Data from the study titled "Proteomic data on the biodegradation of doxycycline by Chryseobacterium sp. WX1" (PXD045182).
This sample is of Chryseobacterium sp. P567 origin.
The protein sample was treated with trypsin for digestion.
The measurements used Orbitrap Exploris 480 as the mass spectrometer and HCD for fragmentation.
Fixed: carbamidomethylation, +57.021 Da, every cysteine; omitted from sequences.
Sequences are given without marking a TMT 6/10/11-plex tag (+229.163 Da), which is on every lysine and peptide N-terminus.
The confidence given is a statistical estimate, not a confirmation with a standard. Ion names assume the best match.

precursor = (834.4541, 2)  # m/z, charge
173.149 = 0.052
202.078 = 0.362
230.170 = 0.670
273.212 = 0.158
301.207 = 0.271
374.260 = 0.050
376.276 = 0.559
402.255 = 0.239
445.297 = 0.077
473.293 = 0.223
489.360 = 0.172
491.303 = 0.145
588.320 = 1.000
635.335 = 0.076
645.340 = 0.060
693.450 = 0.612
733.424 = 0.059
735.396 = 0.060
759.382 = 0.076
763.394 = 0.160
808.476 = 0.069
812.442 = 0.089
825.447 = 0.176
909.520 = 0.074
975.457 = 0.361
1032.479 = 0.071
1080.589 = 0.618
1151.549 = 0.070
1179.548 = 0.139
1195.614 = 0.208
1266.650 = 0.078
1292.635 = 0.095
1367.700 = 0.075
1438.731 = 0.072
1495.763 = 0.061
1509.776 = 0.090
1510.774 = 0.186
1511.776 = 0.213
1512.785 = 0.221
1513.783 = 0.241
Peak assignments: 376.276 [y1 +K], 489.360 [y2 +I], 693.450 [y4 +GF], 808.476 [y5 +D], 909.520 [y6 +T], 1080.589 [y8 +GN], 1195.614 [y9 +N(deam)], 1266.650 [y10 +A], 1367.700 [y11 +T], 301.207 [b1 +A], 402.255 [b2 +T], 473.293 [b3 +A], 588.320 [b4 +N(deam)], 645.340 [b5 +G], 759.382 [b6 +N], 975.457 [b8 +TD], 1032.479 [b9 +G], 1179.548 [b10 +F], 1292.635 [b11 +I], 273.212 [a1], 374.260 [a2], 445.297 [a3], 1151.549 [a10], 825.447 [precursor-H2O++], 230.170 [intact tag]
Proposed peptide: ATAN(deam)GNTDGFIK 0.99
Mods: deamidation on N4; Calculated mass: 1666.8932 Da; Error: +0.3 ppm; Share of listed intensity explained: 75%; Backbone bonds with an ion: 11 of 11; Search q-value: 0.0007; Neutral mass: 1666.894 Da